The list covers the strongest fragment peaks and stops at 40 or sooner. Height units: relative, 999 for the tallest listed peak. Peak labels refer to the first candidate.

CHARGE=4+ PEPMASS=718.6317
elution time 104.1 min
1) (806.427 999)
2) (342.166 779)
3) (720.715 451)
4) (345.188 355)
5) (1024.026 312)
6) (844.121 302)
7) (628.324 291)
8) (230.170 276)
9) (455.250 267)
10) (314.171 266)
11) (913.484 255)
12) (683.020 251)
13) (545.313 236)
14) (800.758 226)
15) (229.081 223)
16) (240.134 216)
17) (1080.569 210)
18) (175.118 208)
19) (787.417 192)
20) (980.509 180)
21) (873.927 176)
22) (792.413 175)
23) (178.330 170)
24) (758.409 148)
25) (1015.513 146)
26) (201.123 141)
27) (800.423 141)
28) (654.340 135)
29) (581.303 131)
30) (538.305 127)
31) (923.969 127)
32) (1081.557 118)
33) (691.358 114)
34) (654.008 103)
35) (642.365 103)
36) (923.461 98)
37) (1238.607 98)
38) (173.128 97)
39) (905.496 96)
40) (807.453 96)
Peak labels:
m/z 175.118: y1
m/z 345.188: y5(2+)
m/z 628.324: y11(2+)
m/z 538.305: y12(3+)
m/z 980.509: y15(2+)
m/z 654.008: y15(3+)
m/z 1024.026: y16(2+)
m/z 683.020: y16(3+)
m/z 1080.569: y17(2+)
m/z 720.715: y17(3+)
m/z 758.409: y18(3+)
m/z 787.417: y19(3+)
m/z 806.427: y20(3+)
m/z 844.121: y21(3+)
m/z 229.081: b2
m/z 342.166: b3
m/z 455.250: b4
m/z 1238.607: y11-NH3
m/z 1015.513: y16-NH3(2+)
m/z 800.423: b13-NH3(2+)
m/z 314.171: a3
m/z 173.128: int SI-CO
m/z 201.123: int SI
m/z 230.170: cleaved tag
m/z 654.340: y15(3+) iso1
What it could be:
1) [Acetyl]-ADLLGSILSSMEK[TMT6plex]PPSLGDQETRR - 99%
Mods: acetylation on the N-terminus and a TMT 6/10/11-plex tag on K13
Elemental formula: C119[13C]4H208N33[15N]O42S
Calculated monoisotopic mass: 2870.5011 Da
Precursor mass error: -1.2 ppm
Intensity explained: 74%
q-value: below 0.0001
From protein: Sperm-associated antigen 7 (SPAG7, O75391)
Stretches of unproven order: A1-D2, S10-E12, P14-D19, Q20-R23

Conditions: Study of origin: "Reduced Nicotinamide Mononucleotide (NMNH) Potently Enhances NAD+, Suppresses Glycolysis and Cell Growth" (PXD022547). The sample originates from Homo sapiens. Recorded for this sample: material: cultured cells. Cleavage enzyme: trypsin. Peptides were fragmented with HCD and the spectra were recorded on Orbitrap Fusion Lumos.